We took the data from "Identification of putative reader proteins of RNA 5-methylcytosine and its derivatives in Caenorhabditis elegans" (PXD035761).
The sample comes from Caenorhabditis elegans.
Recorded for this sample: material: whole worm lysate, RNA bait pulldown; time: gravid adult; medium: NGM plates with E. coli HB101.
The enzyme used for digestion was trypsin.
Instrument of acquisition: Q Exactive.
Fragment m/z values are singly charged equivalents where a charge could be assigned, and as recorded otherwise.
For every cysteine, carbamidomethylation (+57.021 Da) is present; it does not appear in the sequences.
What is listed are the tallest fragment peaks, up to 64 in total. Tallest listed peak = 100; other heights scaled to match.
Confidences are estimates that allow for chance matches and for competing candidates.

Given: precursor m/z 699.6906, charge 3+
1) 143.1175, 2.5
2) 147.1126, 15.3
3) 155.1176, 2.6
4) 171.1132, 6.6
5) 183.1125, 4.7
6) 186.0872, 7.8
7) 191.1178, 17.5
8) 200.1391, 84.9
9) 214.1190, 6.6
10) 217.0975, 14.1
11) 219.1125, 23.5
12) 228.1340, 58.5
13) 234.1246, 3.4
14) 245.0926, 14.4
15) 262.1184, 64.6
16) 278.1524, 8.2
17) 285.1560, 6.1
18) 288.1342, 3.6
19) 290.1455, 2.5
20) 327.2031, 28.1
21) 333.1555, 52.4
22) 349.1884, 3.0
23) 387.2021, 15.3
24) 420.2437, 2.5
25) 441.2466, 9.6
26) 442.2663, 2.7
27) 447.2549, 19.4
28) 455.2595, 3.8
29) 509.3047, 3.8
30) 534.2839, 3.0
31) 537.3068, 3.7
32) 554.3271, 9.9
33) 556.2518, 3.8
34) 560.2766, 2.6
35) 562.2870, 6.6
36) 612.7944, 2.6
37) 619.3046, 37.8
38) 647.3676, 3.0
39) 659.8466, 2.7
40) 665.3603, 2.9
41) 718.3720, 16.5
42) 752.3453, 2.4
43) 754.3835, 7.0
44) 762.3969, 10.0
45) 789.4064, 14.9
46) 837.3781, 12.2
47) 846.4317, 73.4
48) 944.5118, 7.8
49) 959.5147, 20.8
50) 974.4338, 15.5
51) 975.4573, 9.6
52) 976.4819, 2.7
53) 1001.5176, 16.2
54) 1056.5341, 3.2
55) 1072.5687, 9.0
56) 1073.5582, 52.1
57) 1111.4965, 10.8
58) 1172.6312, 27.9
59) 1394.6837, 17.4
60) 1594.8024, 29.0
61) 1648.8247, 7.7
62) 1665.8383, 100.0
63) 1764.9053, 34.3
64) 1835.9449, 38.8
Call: FNAVASLGLIHHGQESSAMK 0.99
Modifications: none
Formula: C91H145N27O28S
Share of listed intensity explained: 42%
Backbone bonds with an ion: 13 of 19
Source protein: 26S proteasome non-ATPase regulatory subunit 1 (rpn-2, Q18115)
Species: Caenorhabditis elegans
Measured neutral mass: 2096.050 Da
Order not fixed by the main ion series: F1-N2, G8-L9, G13-S17
Fragment annotation:
143.1175  AV-CO internal
147.1126  y1
171.1132  AV internal
186.0872  NA internal
234.1246  a2
245.0926  b2-NH3
262.1184  b2
278.1524  y2
285.1560  NAV internal
333.1555  b3
349.1884  y3
556.2518  y10++
612.7944  y11++
754.3835  y14++
837.3781  y8
974.4338  y9
1111.4965  y10
1394.6837  y13
1594.8024  y15
1648.8247  y16-NH3
1665.8383  y16
1764.9053  y17
1835.9449  y18